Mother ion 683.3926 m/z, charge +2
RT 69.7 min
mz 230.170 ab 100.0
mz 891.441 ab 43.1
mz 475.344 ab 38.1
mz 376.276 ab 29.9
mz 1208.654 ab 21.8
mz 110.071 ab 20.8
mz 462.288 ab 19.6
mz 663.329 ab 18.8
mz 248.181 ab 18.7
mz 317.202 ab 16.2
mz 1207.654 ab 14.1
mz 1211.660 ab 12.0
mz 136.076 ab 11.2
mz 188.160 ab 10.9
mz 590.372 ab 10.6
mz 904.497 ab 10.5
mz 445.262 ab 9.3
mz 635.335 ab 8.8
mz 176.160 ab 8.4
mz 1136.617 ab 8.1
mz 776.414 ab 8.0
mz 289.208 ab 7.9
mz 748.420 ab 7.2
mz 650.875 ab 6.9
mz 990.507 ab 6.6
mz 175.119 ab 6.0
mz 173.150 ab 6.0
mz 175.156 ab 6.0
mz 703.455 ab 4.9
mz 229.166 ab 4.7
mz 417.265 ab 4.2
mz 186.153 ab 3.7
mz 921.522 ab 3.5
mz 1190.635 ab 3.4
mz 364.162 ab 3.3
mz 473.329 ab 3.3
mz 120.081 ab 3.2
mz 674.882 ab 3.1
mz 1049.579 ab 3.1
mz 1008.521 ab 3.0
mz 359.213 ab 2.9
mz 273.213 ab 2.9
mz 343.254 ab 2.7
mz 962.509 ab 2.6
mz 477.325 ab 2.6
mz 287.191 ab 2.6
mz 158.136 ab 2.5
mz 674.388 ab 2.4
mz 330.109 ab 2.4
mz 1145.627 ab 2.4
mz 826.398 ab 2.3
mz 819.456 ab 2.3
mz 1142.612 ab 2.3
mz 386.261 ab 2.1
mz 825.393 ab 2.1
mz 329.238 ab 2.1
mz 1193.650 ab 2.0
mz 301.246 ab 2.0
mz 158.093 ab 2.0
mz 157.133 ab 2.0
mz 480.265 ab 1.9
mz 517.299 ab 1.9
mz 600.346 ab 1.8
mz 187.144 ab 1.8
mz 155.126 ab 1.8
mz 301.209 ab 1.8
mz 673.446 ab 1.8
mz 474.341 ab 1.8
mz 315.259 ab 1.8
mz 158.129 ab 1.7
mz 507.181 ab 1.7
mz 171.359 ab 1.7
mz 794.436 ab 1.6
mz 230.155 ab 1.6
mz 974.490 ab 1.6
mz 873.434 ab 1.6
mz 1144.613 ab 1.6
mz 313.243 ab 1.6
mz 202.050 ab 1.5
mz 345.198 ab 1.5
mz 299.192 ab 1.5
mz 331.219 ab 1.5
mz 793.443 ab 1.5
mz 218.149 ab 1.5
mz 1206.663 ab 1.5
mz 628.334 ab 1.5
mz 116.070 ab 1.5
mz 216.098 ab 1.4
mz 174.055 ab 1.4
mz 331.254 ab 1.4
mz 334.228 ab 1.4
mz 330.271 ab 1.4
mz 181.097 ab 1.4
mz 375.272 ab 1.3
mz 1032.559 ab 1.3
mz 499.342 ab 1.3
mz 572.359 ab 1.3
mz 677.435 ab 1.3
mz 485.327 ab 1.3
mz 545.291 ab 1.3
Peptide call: [+229.1629]-SQW[+31.9898]LDVK[+229.1629] [0.90]
Molecular formula: C56[13C]8H102N12[15N]2O18
Calculated mass: 1364.7706 Da
Matched intensity: 54%
Bond coverage: 6 of 6
Measured neutral mass: 1364.771 Da
Residues whose order the peaks leave open: none
Peak assignments: 376.276 (y1) | 475.344 (y2) | 590.372 (y3) | 703.455 (y4) | 921.522 (y5) | 1049.579 (y6) | 317.202 (b1) | 445.262 (b2) | 663.329 (b3) | 776.414 (b4) | 891.441 (b5) | 990.507 (b6) | 572.359 (y3-H2O) | 904.497 (y5-NH3) | 1032.559 (y6-NH3) | 873.434 (b5-H2O) | 289.208 (a1) | 417.265 (a2) | 635.335 (a3) | 748.420 (a4) | 962.509 (a6) | 674.388 (precursor-H2O(2+)) | 674.882 (precursor-NH3(2+)) | 230.170 (tag ion)

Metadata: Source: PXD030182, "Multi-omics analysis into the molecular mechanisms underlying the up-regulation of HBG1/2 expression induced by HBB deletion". This sample is of Homo sapiens origin. Sample details: strain: HUDEP2; material: cells; mixed conditions: wild type and HBB knockout. Proteins were proteolysed with trypsin. Spectra were recorded on LTQ Orbitrap using HCD fragmentation.